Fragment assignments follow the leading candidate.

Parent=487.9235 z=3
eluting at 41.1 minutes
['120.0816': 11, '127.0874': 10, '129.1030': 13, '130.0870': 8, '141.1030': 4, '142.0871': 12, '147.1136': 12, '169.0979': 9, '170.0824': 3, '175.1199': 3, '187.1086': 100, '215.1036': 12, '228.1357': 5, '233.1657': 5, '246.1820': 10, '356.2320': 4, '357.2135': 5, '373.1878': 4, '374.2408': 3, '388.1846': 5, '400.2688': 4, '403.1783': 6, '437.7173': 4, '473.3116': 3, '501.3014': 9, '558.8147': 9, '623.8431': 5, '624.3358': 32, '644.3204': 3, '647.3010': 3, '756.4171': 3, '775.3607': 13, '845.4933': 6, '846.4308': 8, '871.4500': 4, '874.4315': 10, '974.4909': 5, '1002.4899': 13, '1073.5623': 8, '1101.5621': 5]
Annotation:
  147.11 y1
  246.18 y2
  374.24 y3
  473.31 y4
  845.49 y7
  501.30 y8^2
  558.81 y9^2
  624.34 y10^2
  215.10 b2
  129.10 y1-18
  130.09 y1-17
  356.23 y3-18
  357.21 y3-17
  187.11 a2
  228.14 internal QV
  373.19 internal PFQ
  403.18 internal MN[+0.9840]R
  120.08 imm(F)
Sequence: DVMN[+0.9840]RPFQVQVK - high, 99%
Mods: deamidation on N4
Formula: C64H104N18O19S
Calculated monoisotopic mass: 1460.7446 Da
Mass error: +2.8 ppm
Species: Homo sapiens
Residues the ladder does not order: D1-V2, P6-Q8

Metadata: The sample analysed here came from Homo sapiens. The protease here was trypsin. The fragments were produced by HCD.